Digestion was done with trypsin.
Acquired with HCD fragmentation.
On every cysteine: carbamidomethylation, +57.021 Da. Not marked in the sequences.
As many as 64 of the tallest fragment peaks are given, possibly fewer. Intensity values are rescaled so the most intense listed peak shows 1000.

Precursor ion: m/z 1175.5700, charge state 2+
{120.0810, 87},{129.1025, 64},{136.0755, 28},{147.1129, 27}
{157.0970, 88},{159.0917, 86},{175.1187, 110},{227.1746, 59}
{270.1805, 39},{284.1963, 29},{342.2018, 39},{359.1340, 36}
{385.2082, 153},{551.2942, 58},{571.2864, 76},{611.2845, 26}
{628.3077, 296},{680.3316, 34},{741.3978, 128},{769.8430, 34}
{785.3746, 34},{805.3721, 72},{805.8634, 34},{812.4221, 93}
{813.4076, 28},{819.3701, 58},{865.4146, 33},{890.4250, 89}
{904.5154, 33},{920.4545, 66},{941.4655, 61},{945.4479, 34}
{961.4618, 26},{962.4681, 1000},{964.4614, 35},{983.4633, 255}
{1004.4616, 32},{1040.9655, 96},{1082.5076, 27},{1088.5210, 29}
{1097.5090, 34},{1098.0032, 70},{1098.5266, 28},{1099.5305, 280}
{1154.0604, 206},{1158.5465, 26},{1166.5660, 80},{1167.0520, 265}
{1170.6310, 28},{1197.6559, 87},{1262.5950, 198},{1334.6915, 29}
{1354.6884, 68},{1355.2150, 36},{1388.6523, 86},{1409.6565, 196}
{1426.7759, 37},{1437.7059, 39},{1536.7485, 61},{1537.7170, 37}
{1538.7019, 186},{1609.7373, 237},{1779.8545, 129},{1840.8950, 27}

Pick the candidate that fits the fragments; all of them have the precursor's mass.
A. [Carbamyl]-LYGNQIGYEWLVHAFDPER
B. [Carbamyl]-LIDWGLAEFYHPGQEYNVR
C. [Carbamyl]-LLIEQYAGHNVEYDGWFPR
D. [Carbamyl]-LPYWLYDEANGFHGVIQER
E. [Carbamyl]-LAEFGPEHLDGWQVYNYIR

[Carbamyl]-LIDWGLAEFYHPGQEYNVR, listed as B.

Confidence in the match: 99%
Marked peaks:
m/z 120.0810: immonium F
m/z 129.1025: a1
m/z 136.0755: immonium Y
m/z 157.0970: b1
m/z 159.0917: immonium W
m/z 175.1187: y1
m/z 270.1805: b2
m/z 359.1340: int(DWG)
m/z 385.2082: b3
m/z 551.2942: y4
m/z 571.2864: b4
m/z 628.3077: b5
m/z 680.3316: y5
m/z 741.3978: b6
m/z 769.8430: y12++
m/z 805.3721: y13++
m/z 812.4221: b7
m/z 865.4146: y7
m/z 890.4250: y15++
m/z 941.4655: b8
m/z 945.4479: y8-NH3
m/z 962.4681: y8
m/z 983.4633: y16++
m/z 1040.9655: y17++
m/z 1082.5076: y9-NH3
m/z 1097.5090: y18++
m/z 1098.0032: y18++ M+1
m/z 1099.5305: y9
m/z 1166.5660: parent-H2O++
m/z 1167.0520: parent-NH3++
m/z 1262.5950: y10
m/z 1388.6523: b11
m/z 1409.6565: y11
m/z 1538.7019: y12
m/z 1609.7373: y13
m/z 1779.8545: y15